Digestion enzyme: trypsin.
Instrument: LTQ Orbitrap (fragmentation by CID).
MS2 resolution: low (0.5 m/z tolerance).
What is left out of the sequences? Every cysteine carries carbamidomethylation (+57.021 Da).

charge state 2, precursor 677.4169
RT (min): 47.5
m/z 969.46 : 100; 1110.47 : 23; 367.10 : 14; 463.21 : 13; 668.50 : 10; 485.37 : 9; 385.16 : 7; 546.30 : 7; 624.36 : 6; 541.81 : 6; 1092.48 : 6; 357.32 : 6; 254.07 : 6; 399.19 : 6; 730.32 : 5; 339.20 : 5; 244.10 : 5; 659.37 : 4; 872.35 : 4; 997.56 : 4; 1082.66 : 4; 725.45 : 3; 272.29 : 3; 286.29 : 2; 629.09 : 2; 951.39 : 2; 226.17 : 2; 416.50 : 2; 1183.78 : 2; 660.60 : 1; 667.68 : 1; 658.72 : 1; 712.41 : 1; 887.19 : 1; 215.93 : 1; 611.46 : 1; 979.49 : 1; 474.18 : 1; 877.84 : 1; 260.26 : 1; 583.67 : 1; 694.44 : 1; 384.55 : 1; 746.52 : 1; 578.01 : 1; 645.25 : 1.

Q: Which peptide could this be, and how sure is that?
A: GLTLPFTPGLIPK (secure, 99%)

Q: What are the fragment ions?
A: {"624.36": "y(6)+", "725.45": "y(7)+", "872.35": "y(8)+", "969.46": "y(9)+", "485.37": "y(9)++", "541.81": "y(10)++", "272.29": "b(3)+", "385.16": "b(4)+", "629.09": "b(6)+", "730.32": "b(7)+", "997.56": "b(10)+", "1110.47": "b(11)+", "339.20": "y(3)-H2O+", "254.07": "b(3)-H2O+", "367.10": "b(4)-H2O+", "1092.48": "b(11)-H2O+", "668.50": "p-H2O++"}

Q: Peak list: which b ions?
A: b3, b4, b6, b7, b10 and b11.